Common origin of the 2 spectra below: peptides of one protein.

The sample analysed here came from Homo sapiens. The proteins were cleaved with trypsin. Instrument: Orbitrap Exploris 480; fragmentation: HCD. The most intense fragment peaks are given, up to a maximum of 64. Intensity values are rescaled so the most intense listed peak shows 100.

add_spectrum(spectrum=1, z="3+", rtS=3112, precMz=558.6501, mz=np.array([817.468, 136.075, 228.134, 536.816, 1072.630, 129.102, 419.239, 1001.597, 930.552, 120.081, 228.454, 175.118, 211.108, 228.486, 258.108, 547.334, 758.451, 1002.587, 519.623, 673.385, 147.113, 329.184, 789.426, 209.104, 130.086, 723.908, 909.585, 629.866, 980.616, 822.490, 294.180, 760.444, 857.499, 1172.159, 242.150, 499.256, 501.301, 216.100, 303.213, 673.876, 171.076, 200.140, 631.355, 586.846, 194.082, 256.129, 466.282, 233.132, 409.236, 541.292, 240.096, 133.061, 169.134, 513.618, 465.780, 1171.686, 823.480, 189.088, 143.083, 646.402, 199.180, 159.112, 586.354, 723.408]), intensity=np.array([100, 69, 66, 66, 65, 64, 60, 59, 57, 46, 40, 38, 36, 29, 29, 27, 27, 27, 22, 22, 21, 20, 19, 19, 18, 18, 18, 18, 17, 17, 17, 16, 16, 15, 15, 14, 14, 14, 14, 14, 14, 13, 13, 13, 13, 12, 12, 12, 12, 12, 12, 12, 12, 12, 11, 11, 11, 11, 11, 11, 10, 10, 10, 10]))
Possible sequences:
1. VQTSSVAALGNVKPFR (0.99)
Peak assignments: 120.081 -> Imm-F, 143.083 -> int(AA), 171.076 -> int(TS-H2O), 175.118 -> y(1), 189.088 -> int(TS), 200.140 -> a(2), 211.108 -> b(2)-NH3, 228.134 -> b(2), 242.150 -> int(VAA), 329.184 -> b(3), 409.236 -> y(7)++, 419.239 -> y(3), 465.780 -> y(8)++, 466.282 -> y(8)++ M+1, 501.301 -> y(9)++, 536.816 -> y(10)++, 547.334 -> y(4), 586.354 -> y(11)++, 629.866 -> y(12)++, 646.402 -> y(5), 673.385 -> y(13)++, 723.908 -> y(14)++, 760.444 -> y(6), 817.468 -> y(7), 930.552 -> y(8), 1001.597 -> y(9), 1072.630 -> y(10), 1171.686 -> y(11)

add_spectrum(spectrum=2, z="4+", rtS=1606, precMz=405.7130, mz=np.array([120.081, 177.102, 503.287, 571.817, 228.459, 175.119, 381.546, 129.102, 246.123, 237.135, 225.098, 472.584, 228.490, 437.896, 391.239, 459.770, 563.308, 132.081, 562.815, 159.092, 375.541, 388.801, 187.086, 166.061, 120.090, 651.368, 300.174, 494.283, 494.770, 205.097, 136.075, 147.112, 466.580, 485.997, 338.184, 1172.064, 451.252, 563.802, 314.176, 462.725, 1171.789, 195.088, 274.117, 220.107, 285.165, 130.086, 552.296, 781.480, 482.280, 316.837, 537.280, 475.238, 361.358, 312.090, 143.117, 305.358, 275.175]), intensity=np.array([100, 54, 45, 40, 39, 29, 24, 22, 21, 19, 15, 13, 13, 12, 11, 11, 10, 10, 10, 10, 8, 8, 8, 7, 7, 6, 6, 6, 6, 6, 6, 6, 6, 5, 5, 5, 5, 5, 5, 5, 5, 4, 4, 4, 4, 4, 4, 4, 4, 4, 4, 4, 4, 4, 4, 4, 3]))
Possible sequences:
1. GFSWHSHLVTHRR (0.99)
Peak assignments: 120.081 -> Imm-F, 159.092 -> Imm-W, 175.119 -> y(1), 177.102 -> a(2), 187.086 -> b(2)-H2O, 205.097 -> b(2), 225.098 -> int(HS), 274.117 -> b(3)-H2O, 285.165 -> y(4)++, 338.184 -> int(SHL), 381.546 -> y(9)+++, 391.239 -> y(6)++, 451.252 -> y(3)-NH3, 459.770 -> y(7)++, 472.584 -> y(11)+++, 475.238 -> int(HSHL), 494.283 -> y(8)-H2O++, 494.770 -> y(8)-NH3++, 503.287 -> y(8)++, 552.296 -> y(4)-NH3, 562.815 -> y(9)-H2O++, 563.308 -> y(9)-NH3++, 571.817 -> y(9)++, 651.368 -> y(5)-NH3, 781.480 -> y(6)

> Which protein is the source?
Transcriptional repressor RHIT (ZNF205, O95201).

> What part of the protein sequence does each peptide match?
VQTSSVAALGNVKPFR (207-222), GFSWHSHLVTHRR (316-328).

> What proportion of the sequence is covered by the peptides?
Coverage 5% (29/554 residues).